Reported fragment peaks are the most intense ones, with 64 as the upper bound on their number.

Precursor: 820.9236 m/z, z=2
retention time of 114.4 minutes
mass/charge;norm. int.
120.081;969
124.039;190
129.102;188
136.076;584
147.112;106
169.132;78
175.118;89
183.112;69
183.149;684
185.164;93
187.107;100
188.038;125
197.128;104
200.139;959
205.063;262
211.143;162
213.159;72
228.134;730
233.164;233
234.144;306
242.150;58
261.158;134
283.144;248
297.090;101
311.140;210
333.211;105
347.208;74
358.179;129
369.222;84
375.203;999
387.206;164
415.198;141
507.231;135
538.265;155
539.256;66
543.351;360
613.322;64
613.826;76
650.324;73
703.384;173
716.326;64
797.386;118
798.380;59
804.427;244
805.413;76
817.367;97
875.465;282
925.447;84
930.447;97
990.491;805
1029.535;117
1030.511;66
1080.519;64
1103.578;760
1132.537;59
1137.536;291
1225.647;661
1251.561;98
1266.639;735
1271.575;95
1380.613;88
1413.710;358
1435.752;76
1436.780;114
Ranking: {"NLFYLDATC[Carbamidomethyl]PLVSK": "99%"}
Chemical formula: C75H117N17O22S; Calculated mass: 1639.8280 Da; Precursor error: +2.8 ppm; Intensity explained: 72%; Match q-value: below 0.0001; Precursor neutral mass: 1639.833 Da
Marked peaks:
immonium F	120.081
y1-H2O	129.102
immonium Y	136.076
y1	147.112
int PL-CO	183.149
int LV-CO	185.164
int VS	187.107
a2	200.139
int PL	211.143
int LV	213.159
b2	228.134
int LF-CO	233.164
y2	234.144
int LF	261.158
int FY-CO	283.144
int FY	311.140
y3	333.211
a3	347.208
b3-NH3	358.179
b3	375.203
b4	538.265
y5	543.351
y6	703.384
y7	804.427
y8	875.465
y9	990.491
y10	1103.578
y11	1266.639
y12	1413.710
Likely also present: GM[Oxidation]PIPVVITYYQDK/2 at m/z 820.42, with b2 205.063, b4 415.198, y5 716.326, y6 817.367, y10 1225.647

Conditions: Digestion protease: trypsin. Instrument: Orbitrap Exploris 480 (fragmentation by HCD).